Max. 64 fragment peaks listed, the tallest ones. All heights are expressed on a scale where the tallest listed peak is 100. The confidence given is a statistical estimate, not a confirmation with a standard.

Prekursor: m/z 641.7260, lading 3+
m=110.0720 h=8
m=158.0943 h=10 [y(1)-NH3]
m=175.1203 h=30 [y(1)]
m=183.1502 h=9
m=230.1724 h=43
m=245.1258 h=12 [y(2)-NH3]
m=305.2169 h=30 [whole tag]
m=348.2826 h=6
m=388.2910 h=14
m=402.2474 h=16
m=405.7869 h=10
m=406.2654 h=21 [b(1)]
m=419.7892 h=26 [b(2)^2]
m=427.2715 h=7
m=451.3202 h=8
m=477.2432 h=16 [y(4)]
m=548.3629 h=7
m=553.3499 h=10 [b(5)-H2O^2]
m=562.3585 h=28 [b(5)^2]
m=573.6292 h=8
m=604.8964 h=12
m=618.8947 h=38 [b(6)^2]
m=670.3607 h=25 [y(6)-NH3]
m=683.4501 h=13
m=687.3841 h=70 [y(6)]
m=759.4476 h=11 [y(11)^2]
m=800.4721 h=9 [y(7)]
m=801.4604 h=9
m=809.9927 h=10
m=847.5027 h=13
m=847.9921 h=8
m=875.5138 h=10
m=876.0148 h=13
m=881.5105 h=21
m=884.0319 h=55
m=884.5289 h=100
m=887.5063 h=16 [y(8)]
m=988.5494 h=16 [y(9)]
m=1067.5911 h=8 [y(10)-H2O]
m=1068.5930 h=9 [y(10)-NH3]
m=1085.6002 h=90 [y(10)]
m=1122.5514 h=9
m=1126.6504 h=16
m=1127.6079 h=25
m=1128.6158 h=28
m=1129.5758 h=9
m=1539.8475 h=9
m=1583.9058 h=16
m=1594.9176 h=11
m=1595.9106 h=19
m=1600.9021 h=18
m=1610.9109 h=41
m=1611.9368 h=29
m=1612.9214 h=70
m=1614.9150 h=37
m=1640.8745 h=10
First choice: (+304.21)-TK(+304.21)PTSLPISQSR
Confidence: confident, 99%
Other contenders: -
Formula: C72[13C]14H149N19[15N]4O25 | Monoisotopic mass: 1922.1446 Da | Mass error: +6.0 ppm | Cleavages seen: 8 of 11 | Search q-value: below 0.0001 | Protein: Protein piccolo (Pclo, Q9QYX7) | Position in protein: 4265-4276 | Species: Mus musculus | Precursor neutral mass: 1922.156 Da

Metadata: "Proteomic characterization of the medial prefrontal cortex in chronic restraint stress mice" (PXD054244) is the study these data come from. Material from Mus musculus was analysed. Conditions of this sample: material: medial prefrontal cortex. Proteins were cut into peptides with trypsin. The instrument was Orbitrap Fusion Lumos.